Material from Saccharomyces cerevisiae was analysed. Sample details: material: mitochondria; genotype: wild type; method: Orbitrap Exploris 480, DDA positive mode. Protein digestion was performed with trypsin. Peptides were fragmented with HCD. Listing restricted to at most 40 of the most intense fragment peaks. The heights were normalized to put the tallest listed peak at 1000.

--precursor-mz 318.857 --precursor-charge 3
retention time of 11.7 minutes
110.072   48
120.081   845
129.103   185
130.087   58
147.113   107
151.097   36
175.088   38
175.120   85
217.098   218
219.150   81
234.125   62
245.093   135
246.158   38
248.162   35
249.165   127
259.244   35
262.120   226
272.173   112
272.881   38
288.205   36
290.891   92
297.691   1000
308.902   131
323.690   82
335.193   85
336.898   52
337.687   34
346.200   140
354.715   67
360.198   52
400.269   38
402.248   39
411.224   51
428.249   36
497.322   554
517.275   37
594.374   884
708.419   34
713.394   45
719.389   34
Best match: VFNPPKPR - confident
PTMs: none
Chemical formula: C45H71N13O10
Calculated mass: 953.5447 Da
Explained intensity: 71%
Bonds covered: 7 of 7
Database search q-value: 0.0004
Protein match: Cytochrome c1, heme protein, mitochondrial (CYT1, P07143)
Position in protein: 301-308
Protein's organism: Saccharomyces cerevisiae
Observed mass: 953.549 Da
Termini: one end was not made by the enzyme
Ions assigned: imm. F 120.081; y1 175.120; a2 219.150; internal FN-CO 234.125; y4++ 249.165; internal FN 262.120; y2 272.173; y5++ 297.691; y6-NH3++ 346.200; y6++ 354.715; y3 400.269; y7++ 428.249; y4 497.322; y5 594.374; y6 708.419